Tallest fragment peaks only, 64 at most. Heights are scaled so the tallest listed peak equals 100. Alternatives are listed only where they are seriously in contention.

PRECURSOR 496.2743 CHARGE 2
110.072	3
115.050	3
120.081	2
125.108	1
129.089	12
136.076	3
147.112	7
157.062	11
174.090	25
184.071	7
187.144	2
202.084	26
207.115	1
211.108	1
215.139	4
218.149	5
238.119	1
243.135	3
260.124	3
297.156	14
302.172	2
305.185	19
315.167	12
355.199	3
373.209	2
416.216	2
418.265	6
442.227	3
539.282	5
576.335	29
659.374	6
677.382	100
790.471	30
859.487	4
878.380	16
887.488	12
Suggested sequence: NSITGTISAK
Chance of being right: 0.99
Not ruled out: none found
PTMs: none
Formula: C41H74N12O16
Calculated mass: 990.5346 Da
Error: -0.5 ppm
Backbone bonds with an ion: 7 of 9
Stretches of unproven order: N1-S2, G5-T6
Fragment annotation:
| m/z | ion |
|---|---|
| 147.112 | y_1 |
| 174.090 | a_2 |
| 184.071 | b_2-H2O |
| 187.144 | IT-CO internal |
| 202.084 | b_2 |
| 215.139 | IT internal |
| 218.149 | y_2 |
| 260.124 | TGT internal |
| 297.156 | b_3-H2O |
| 302.172 | SIT internal |
| 305.185 | y_3 |
| 315.167 | b_3 |
| 373.209 | ITGT internal |
| 416.216 | b_4 |
| 418.265 | y_4 |
| 576.335 | y_6 |
| 659.374 | y_7-H2O |
| 677.382 | y_7 |
| 790.471 | y_8 |
| 859.487 | y_9-H2O |

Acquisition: Digest: trypsin.